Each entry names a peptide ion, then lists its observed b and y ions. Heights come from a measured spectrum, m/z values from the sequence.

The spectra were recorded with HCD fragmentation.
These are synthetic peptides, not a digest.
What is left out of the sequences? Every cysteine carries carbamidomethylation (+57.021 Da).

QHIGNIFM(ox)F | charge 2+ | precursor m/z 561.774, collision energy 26
166.086	0.36 (y1)
266.125	0.07 (b2)
313.122	0.97 (y2)
332.182	0.08 (b6^2+)
379.209	0.09 (b3)
405.716	0.40 (b7^2+)
436.230	0.02 (b4)
460.190	0.33 (y3)
479.234	0.53 (b8^2+)
550.273	0.12 (b5)
573.274	0.03 (y4)
663.357	0.71 (b6)
744.339	0.02 (y6)
810.426	1.00 (b7)
857.423	0.04 (y7)
957.461	0.24 (b8)

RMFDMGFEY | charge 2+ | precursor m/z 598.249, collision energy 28
182.081	0.84 (y1)
288.149	0.01 (b2)
311.124	0.10 (y2)
341.146	0.02 (b5^2+)
369.657	0.05 (b6^2+)
435.217	0.04 (b3)
443.191	0.02 (b7^2+)
458.192	0.01 (y3)
507.712	0.01 (b8^2+)
515.214	0.01 (y4)
550.244	0.21 (b4)
646.254	0.01 (y5)
681.285	0.18 (b5)
738.306	0.83 (b6)
885.375	0.97 (b7)
1014.417	1.00 (b8)

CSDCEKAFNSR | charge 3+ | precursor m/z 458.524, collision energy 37
175.119	0.16 (y1)
248.070	0.08 (b2)
262.151	0.12 (y2)
361.701	0.07 (y6^2+)
363.097	0.17 (b3)
376.194	0.36 (y3)
426.222	0.01 (y7^2+)
506.237	0.26 (y8^2+)
523.128	0.02 (b4)
523.262	0.63 (y4)
563.751	0.10 (y9^2+)
594.299	1.00 (y5)
607.267	0.09 (y10^2+)
722.394	0.36 (y6)
851.437	0.18 (y7)
1011.468	0.04 (y8)

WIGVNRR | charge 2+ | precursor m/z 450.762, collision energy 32
175.119	1.00 (y1)
300.171	0.25 (b2)
301.180	0.15 (y5^2+)
357.722	0.49 (y6^2+)
445.263	0.33 (y3)
544.331	0.09 (y4)
601.353	0.98 (y5)
714.437	0.27 (y6)
726.405	0.14 (b6)

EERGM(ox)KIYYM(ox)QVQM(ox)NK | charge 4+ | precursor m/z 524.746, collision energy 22
147.113	0.01 (y1)
204.599	0.01 (y3^2+)
259.092	0.01 (b2)
261.156	0.03 (y2)
268.628	0.04 (y4^2+)
318.163	0.06 (y5^2+)
382.192	0.02 (y6^2+)
396.190	0.01 (b9^3+)
408.191	0.09 (y3)
415.194	0.01 (b3)
430.718	0.02 (b7^2+)
445.202	0.19 (b10^3+)
455.710	0.02 (y7^2+)
487.888	0.24 (b11^3+)
493.244	0.01 (y11^3+)
512.250	0.18 (b8^2+)
520.911	0.12 (b12^3+)
536.250	1.00 (y4)
542.256	0.01 (y12^3+)
563.597	0.01 (b13^3+)
593.782	0.07 (b9^2+)
612.609	0.02 (b14^3+)
613.297	0.02 (y14^3+)
618.773	0.01 (y9^2+)
619.250	0.01 (b5)
635.318	0.26 (y5)
650.623	0.01 (b15^3+)
656.311	0.01 (y15^3+)
667.299	0.24 (b10^2+)
731.329	0.46 (b11^2+)
739.363	0.01 (y11^2+)
763.377	0.10 (y6)
780.863	0.04 (b12^2+)
844.892	0.01 (b13^2+)
910.412	0.01 (y7)

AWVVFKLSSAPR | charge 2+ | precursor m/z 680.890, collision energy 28
175.119	0.03 (y1)
258.124	0.93 (b2)
272.172	0.13 (y2)
343.209	0.07 (y3)
357.192	0.84 (b3)
379.730	0.03 (y7^2+)
430.241	0.13 (y4)
453.264	0.09 (y8^2+)
456.261	0.31 (b4)
502.798	0.32 (y9^2+)
517.273	0.44 (y5)
552.332	0.66 (y10^2+)
603.329	0.16 (b5)
630.357	0.65 (y6)
645.372	0.12 (y11^2+)
731.424	0.02 (b6)
758.452	0.53 (y7)
844.508	0.18 (b7)
905.520	1.00 (y8)
931.540	0.06 (b8)
1004.589	0.67 (y9)
1018.572	0.02 (b9)
1089.609	0.05 (b10)
1103.657	0.29 (y10)

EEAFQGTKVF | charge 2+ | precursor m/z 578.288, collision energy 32
166.086	1.00 (y1)
259.092	0.95 (b2)
265.155	0.35 (y2)
330.130	0.57 (b3)
393.250	0.46 (y3)
413.727	0.07 (y7^2+)
477.198	0.09 (b4)
494.297	0.14 (y4)
551.319	0.97 (y5)
605.257	0.06 (b5)
679.377	0.40 (y6)
763.326	0.08 (b7)
826.446	0.47 (y7)
891.421	0.07 (b8)
897.483	0.64 (y8)
990.489	0.18 (b9)
1026.526	0.04 (y9)